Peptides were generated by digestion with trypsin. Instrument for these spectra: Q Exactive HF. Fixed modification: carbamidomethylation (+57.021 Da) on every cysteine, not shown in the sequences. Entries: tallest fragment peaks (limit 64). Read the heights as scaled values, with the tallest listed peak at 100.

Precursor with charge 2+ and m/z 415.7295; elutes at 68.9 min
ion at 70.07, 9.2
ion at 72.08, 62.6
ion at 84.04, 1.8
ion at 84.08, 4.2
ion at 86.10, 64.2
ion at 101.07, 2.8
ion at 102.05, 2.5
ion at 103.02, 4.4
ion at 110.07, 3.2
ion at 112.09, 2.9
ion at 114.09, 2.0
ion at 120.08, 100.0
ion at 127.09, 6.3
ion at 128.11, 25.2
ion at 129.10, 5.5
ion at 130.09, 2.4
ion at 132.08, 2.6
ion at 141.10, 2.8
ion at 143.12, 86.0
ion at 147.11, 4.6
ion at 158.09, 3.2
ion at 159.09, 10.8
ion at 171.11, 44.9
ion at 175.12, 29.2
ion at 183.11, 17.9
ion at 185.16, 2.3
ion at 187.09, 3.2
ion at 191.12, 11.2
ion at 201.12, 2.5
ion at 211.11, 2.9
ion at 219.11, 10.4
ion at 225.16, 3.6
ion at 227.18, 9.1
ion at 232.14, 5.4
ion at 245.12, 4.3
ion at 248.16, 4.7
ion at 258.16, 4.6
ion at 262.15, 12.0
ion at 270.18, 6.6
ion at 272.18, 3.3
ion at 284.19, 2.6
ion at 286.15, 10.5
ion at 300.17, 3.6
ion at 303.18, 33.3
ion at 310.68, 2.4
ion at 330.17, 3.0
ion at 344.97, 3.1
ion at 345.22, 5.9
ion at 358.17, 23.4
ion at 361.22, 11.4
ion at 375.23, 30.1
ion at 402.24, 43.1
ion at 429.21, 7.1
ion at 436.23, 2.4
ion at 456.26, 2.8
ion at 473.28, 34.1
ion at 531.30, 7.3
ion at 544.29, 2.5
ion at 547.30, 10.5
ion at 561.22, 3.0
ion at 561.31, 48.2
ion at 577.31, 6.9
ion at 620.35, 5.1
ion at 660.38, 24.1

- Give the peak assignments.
  Imm-V at 72.08; a1 at 84.04; Imm-Q at 101.07; Imm-R-NH3 at 112.09; Imm-F at 120.08; int(AV-CO) at 143.12; y1-NH3 at 158.09; int(AV) at 171.11; y1 at 175.12; a2 at 183.11; int(FA-CO) at 191.12; b2 at 211.11; int(FA) at 219.11; y2-NH3 at 286.15; y2 at 303.18; y5++ at 310.68; b3 at 358.17; y3 at 402.24; b4 at 429.21; y4-NH3 at 456.26; y4 at 473.28; y5 at 620.35

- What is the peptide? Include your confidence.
  [Gln->pyro-Glu]-QVFAVQR (confidence 98%)

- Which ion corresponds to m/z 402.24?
  The ion observed at m/z 402.24 is y3. It represents the last 3 residues (VQR), charge 1+.

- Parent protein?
  Neutrophil elastase (ELANE, P08246), residues 97 to 103.

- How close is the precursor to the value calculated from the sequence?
  The calculated value is m/z 415.7296, and the resulting error is -0.2 ppm.